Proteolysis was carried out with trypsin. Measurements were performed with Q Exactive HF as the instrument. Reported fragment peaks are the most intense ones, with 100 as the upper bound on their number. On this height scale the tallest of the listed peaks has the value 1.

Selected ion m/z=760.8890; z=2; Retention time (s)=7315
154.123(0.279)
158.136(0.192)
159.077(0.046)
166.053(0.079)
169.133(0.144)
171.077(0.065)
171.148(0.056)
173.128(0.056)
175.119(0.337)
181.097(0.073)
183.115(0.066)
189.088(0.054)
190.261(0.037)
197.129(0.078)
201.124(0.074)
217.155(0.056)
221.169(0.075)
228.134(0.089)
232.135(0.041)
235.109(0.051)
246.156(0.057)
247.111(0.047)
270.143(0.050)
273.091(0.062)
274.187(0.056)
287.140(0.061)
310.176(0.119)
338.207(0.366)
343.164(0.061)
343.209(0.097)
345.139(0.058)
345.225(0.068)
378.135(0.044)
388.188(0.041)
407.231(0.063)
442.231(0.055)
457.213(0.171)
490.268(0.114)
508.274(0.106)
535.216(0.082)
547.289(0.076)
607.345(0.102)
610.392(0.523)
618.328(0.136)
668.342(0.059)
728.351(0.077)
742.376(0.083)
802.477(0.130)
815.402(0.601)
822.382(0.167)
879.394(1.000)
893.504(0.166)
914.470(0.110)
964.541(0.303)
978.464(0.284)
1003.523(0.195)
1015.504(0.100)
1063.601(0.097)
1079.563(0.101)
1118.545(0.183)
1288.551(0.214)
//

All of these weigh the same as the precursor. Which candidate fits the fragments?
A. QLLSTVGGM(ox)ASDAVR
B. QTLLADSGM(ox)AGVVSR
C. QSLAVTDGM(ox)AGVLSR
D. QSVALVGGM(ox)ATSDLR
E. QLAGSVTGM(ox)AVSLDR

Answer: A, QLLSTVGGM(ox)ASDAVR.

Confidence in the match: 0.99
Explained peaks: 175.12 [y1+], 274.19 [y2+], 345.23 [y3+], 547.29 [y5+], 618.33 [y6+], 822.38 [y8+], 879.39 [y9+], 978.46 [y10+], 815.40 [y9-CH4SO+], 914.47 [y10-CH4SO+], 338.21 [b3-NH3+], 345.14 [internal-ASDA]